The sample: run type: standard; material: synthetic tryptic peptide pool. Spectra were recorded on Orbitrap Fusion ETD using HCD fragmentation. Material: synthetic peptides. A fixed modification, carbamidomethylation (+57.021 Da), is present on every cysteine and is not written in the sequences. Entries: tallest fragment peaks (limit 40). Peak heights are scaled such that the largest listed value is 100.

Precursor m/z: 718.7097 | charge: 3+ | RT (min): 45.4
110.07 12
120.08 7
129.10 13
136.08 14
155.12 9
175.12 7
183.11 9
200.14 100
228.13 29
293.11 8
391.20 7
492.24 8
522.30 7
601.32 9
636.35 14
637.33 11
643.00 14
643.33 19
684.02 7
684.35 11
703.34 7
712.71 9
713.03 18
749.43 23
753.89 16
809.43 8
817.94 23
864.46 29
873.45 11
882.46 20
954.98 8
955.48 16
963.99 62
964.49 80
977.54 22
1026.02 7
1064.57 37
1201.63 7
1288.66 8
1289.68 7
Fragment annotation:
- 175.12: y1 +R
- 522.30: y4 +SIF
- 636.35: y5 +N
- 749.43: y6 +L
- 864.46: y7 +D
- 977.54: y8 +L
- 1064.57: y9 +S
- 1201.63: y10 +H
- 601.32: y10 2+
- 1288.66: y11 +S
- 753.89: y13 2+ +AF
- 817.94: y14 2+ +K
- 882.46: y15 2+ +E
- 963.99: y16 2+ +Y
- 643.00: y16 3+
- 228.13: b2 +NI
- 391.20: b3 +Y
- 703.34: b12 2+
- 873.45: y15-H2O 2+
- 954.98: y16-H2O 2+
- 955.48: y16-NH3 2+
- 200.14: a2
- 712.71: precursor-H2O 3+
- 713.03: precursor-NH3 3+
- 293.11: int(YE)
- 492.24: int(YEKA)
- 110.07: imm H
- 120.08: imm F
- 136.08: imm Y
- 643.33: y16 3+ isotope
- 964.49: y16 2+ isotope
- 1289.68: y11 isotope
Candidate: NIYEKAFSHSLDLNSIFR
Confidence: 0.90
PTMs: none; Precursor mass error: +7.8 ppm; Explained intensity: 90%; Cleavages seen: 13 of 17; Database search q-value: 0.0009; Observed mass: 2153.107 Da; Cleavage: one end was not made by the enzyme